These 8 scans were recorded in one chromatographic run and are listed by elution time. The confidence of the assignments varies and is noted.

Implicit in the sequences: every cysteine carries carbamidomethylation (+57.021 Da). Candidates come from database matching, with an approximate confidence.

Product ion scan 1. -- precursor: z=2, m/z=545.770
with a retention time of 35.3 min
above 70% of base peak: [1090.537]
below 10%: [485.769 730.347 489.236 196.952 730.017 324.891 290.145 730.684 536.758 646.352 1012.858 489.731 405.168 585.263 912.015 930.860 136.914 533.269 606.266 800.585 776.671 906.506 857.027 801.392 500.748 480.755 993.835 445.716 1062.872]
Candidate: LSEDIKDDR
Estimated confidence: highly likely
Calculated monoisotopic mass: 1089.5302 Da | Cleavages seen: 6 of 8 | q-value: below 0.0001 | Source protein: Dephospho-CoA kinase (CPM_1379, A0A1N5VJK8)
Identified fragments: 1090.54 precursor, 489.24 y8²⁺, 290.15 y2, 536.76 precursor-H2O²⁺, 646.35 y5, 405.17 y3, 533.27 y4, 801.39 b7, 445.72 y7²⁺

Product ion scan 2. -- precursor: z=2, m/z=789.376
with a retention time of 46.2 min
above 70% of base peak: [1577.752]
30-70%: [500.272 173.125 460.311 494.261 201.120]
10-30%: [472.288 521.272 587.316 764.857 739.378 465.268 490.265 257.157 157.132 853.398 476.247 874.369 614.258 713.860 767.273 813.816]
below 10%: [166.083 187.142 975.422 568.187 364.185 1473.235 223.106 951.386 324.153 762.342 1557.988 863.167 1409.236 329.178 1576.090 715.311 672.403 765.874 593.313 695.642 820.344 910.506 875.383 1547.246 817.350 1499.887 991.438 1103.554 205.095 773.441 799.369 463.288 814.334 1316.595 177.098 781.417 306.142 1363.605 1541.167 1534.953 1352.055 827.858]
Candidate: TIMETDSNVPESVR
Estimated confidence: highly likely
Calculated monoisotopic mass: 1576.7403 Da | Cleavages seen: 4 of 13 | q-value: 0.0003 | Source protein: NurA nuclease (CPM_0648, A0A1N5TSC8)
Identified fragments: 1577.75 precursor, 587.32 y5, 490.27 y4, 257.16 y2-NH3, 874.37 b8-H2O, 187.14 a2, 991.44 b9, 1103.55 y10, 1363.61 y12

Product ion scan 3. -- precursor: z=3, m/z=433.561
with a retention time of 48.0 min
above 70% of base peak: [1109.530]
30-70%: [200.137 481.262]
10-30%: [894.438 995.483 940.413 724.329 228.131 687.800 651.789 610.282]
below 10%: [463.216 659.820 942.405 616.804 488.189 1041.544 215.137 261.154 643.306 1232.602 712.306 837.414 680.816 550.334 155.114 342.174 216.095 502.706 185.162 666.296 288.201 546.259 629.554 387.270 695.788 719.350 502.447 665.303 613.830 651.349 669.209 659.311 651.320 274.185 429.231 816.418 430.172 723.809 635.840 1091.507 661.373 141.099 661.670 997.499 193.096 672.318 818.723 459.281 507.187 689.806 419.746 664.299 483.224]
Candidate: EKTDFQYIVR
Estimated confidence: highly likely
Calculated monoisotopic mass: 1297.6667 Da | Cleavages seen: 4 of 9 | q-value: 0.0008 | Source protein: Small ribosomal subunit protein uS13 (rps13, A0A1N5VTS0)
Identified fragments: 1041.54 y8, 550.33 y4, 387.27 y3, 274.19 y2, 661.37 y5-NH3

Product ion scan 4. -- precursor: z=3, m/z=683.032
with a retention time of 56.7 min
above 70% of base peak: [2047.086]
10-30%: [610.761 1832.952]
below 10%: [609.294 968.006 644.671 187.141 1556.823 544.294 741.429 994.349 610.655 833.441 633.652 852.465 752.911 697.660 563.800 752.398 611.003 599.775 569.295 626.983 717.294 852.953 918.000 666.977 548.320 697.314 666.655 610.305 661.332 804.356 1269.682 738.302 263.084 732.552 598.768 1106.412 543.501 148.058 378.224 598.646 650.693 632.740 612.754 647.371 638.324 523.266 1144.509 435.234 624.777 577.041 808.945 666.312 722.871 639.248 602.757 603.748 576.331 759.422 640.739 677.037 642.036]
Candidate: ITESLSFASNQKPENLLR
Estimated confidence: highly likely
Calculated monoisotopic mass: 2046.0746 Da | Cleavages seen: 6 of 17 | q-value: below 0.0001 | Source protein: Type III restriction-modification system subunit M (CSP5_1792, A0A1N5WEL5)
Identified fragments: 2047.09 precursor, 1832.95 y16, 187.14 a2, 544.29 b5, 741.43 y6, 852.47 y15²⁺, 752.40 y13²⁺, 1269.68 y11, 808.95 y14²⁺, 677.04 precursor-H2O³⁺

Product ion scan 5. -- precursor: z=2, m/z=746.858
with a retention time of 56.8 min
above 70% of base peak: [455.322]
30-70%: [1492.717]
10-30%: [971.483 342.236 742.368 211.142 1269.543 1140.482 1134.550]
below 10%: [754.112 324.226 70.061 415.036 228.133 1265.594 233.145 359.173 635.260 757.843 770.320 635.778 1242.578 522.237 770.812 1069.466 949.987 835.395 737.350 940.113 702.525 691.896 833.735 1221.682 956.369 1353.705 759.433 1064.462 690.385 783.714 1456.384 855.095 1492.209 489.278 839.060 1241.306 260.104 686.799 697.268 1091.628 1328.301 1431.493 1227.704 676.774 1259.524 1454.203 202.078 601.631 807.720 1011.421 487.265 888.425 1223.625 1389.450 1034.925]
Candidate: NLMYPDEVDAIGR
Estimated confidence: highly likely
Calculated monoisotopic mass: 1491.7028 Da | Cleavages seen: 3 of 12 | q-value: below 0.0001 | Source protein: Probable RNA 2'-phosphotransferase (kptA, A0A1R4A9E4)
Identified fragments: 1492.72 precursor, 971.48 y9, 742.37 y7-NH3, 1134.55 y10, 228.13 b2, 1265.59 y11, 359.17 b3, 522.24 b4

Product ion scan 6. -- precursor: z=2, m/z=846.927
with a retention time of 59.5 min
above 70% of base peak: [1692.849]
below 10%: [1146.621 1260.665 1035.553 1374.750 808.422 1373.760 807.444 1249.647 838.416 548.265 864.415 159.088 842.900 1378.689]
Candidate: ISNEDVNIFINTADK
Estimated confidence: highly likely
Calculated monoisotopic mass: 1691.8366 Da | Cleavages seen: 5 of 14 | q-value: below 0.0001 | Source protein: S-adenosylmethionine synthetase (CPM_0006, A0A1N5RYP3)
Identified fragments: 1692.85 precursor, 1035.55 y9, 808.42 y7, 1249.65 y11, 838.42 precursor-NH3²⁺, 548.27 y5, 1378.69 y12

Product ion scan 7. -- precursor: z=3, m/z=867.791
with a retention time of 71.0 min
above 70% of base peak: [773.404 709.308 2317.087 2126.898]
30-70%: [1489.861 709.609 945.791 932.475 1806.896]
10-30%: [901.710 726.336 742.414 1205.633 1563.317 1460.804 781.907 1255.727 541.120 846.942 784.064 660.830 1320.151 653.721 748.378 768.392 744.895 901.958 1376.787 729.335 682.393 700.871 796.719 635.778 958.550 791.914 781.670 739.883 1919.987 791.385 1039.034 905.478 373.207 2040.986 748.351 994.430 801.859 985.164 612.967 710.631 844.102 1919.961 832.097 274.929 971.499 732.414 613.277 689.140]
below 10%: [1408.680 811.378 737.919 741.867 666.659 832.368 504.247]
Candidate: NGGAILGVIDGFSPLGVETEEDKRK
Estimated confidence: about even
Identified fragments: 1806.90 y16, 682.39 b8, 700.87 y12²⁺, 905.48 y7, 1919.96 y17

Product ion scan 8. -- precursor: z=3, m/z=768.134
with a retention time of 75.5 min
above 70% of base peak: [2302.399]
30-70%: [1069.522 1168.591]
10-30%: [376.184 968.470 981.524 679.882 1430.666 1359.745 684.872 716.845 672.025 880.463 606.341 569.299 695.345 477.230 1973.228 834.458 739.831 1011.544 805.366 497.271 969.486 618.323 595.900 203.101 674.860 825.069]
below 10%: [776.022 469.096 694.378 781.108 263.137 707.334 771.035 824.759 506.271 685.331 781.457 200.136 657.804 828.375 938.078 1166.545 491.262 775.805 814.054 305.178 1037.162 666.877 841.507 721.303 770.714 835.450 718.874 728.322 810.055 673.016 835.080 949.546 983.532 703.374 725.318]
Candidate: MVVVGNLKPSSPPLQLGVLILK
Estimated confidence: about even
Identified fragments: 2302.40 precursor, 1973.23 y19, 595.90 y11²⁺, 841.51 b8

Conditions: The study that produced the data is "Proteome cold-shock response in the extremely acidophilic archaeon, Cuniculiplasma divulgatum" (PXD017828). The sample derives from Cuniculiplasma divulgatum. Experimental condition: strain: S5 (JCM 30642T); material: cells; medium: modified DSMZ medium 88. Digested with trypsin.